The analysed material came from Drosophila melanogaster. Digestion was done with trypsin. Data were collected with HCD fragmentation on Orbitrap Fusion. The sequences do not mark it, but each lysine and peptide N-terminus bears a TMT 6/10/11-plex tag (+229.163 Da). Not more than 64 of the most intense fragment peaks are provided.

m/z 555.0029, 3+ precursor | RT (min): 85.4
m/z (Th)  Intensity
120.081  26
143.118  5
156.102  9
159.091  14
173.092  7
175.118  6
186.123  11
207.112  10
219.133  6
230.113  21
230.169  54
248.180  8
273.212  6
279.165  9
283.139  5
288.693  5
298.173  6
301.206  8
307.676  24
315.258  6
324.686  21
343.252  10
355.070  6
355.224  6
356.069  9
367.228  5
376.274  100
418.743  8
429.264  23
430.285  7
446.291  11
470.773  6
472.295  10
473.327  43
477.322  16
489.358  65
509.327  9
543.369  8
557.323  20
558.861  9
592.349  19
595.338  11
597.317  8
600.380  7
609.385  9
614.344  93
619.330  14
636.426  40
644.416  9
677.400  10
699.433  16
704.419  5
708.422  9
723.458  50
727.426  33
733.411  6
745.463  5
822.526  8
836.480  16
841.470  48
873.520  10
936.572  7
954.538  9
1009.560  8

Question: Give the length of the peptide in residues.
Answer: The peptide is 11 residues long.

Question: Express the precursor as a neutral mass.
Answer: M = (m/z − 1.00728) × 3 = 1661.987 Da.

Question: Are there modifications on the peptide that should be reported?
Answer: No.

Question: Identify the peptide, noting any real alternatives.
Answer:
- AQQGINVSFLK | almost certain

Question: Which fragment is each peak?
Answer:
- F immonium, 120.081
- whole tag, 230.169
- a1, 273.212
- b1, 301.206
- y1, 376.274
- b2, 429.264
- y2, 489.358
- b3, 557.323
- b4-NH3, 597.317
- b4, 614.344
- y3, 636.426
- a5, 699.433
- y4, 723.458
- b5, 727.426
- y5, 822.526
- b6, 841.470
- y6, 936.572
- b8-H2O, 1009.560

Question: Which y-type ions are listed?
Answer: y1, y2, y3, y4, y5 and y6.

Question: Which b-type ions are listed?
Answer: b1, b2, b3, b4, b5 and b6.

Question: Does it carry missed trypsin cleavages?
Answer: None.